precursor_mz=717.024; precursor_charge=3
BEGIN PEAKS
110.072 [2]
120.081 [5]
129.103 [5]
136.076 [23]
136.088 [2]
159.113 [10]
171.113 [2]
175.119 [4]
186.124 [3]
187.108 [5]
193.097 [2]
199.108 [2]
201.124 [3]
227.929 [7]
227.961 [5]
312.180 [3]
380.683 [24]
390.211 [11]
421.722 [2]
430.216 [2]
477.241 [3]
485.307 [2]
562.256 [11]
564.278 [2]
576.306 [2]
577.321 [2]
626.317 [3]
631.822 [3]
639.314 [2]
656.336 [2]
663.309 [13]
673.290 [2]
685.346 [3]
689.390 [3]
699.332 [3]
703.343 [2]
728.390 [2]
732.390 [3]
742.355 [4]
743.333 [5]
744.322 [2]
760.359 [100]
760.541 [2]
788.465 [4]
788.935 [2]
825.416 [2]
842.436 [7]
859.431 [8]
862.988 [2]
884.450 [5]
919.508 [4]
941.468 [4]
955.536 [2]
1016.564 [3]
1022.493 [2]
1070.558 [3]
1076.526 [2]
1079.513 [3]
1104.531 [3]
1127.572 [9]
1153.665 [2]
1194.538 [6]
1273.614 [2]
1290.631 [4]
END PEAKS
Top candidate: SVGKLENNLDGYVPTGDSQR, confident, 99%
Molecular formula: C90H145N27O34; Intensity explained: 72%; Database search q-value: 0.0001; Measured neutral mass: 2148.050 Da
Fragment annotation:
BEGIN PEAKS
110.072 [2] = none
120.081 [5] = none
129.103 [5] = none
136.076 [23] = immonium Y
136.088 [2] = none
159.113 [10] = a2
171.113 [2] = PT-CO internal
175.119 [4] = y1
186.124 [3] = GK internal
187.108 [5] = b2
193.097 [2] = none
199.108 [2] = PT internal
201.124 [3] = none
227.929 [7] = none
227.961 [5] = none
312.180 [3] = none
380.683 [24] = y7++
390.211 [11] = y3
421.722 [2] = b8++
430.216 [2] = y8++
477.241 [3] = none
485.307 [2] = b5
562.256 [11] = y5
564.278 [2] = none
576.306 [2] = none
577.321 [2] = none
626.317 [3] = none
631.822 [3] = none
639.314 [2] = none
656.336 [2] = none
663.309 [13] = y6
673.290 [2] = none
685.346 [3] = none
689.390 [3] = none
699.332 [3] = none
703.343 [2] = none
728.390 [2] = b7
732.390 [3] = none
742.355 [4] = y7-H2O
743.333 [5] = y7-NH3
744.322 [2] = none
760.359 [100] = y7
760.541 [2] = none
788.465 [4] = none
788.935 [2] = none
825.416 [2] = b8-NH3
842.436 [7] = b8
859.431 [8] = y8
862.988 [2] = none
884.450 [5] = none
919.508 [4] = none
941.468 [4] = none
955.536 [2] = b9
1016.564 [3] = none
1022.493 [2] = y9
1070.558 [3] = b10
1076.526 [2] = none
1079.513 [3] = y10
1104.531 [3] = none
1127.572 [9] = b11
1153.665 [2] = none
1194.538 [6] = y11
1273.614 [2] = b12-NH3
1290.631 [4] = b12
END PEAKS

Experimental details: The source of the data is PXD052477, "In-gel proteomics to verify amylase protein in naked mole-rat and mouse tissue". The study covers Mus musculus and Heterocephalus glaber. Conditions of this sample: extract: in-gel tryptic digest. The peptides result from digestion with trypsin. Tandem mass spectra were obtained on Orbitrap Exploris 480 by means of HCD fragmentation.